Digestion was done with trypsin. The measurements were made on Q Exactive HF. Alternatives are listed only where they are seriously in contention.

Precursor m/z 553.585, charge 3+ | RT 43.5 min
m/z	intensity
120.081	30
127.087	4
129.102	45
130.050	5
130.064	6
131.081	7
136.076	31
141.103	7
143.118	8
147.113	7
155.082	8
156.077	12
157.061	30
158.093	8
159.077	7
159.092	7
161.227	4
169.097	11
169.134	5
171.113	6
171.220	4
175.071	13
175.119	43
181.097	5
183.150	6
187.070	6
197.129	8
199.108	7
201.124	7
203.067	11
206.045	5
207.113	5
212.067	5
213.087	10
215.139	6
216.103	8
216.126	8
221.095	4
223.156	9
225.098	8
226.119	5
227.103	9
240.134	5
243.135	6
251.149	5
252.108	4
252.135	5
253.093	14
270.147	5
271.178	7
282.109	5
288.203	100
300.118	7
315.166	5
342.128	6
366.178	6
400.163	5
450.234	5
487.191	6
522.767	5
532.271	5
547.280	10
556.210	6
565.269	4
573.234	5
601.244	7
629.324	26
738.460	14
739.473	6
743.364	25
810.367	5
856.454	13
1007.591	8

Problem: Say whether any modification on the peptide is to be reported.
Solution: Nope.

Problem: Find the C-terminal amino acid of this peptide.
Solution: Arginine, written R.

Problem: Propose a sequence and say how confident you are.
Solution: {"SDNSFDHINPEDIR": "near certain"}

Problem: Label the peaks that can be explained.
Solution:
- 120.081: Imm-F
- 158.093: y1-NH3
- 175.071: a2
- 175.119: y1
- 203.067: b2
- 271.178: y2-NH3
- 288.203: y2
- 315.166: y5^2+
- 342.128: int(PED)
- 366.178: int(DHI)
- 400.163: int(FDH)
- 487.191: int(SFDH)
- 532.271: y4
- 629.324: y5
- 743.364: y6
- 856.454: y7

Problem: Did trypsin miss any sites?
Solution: No missed cleavages.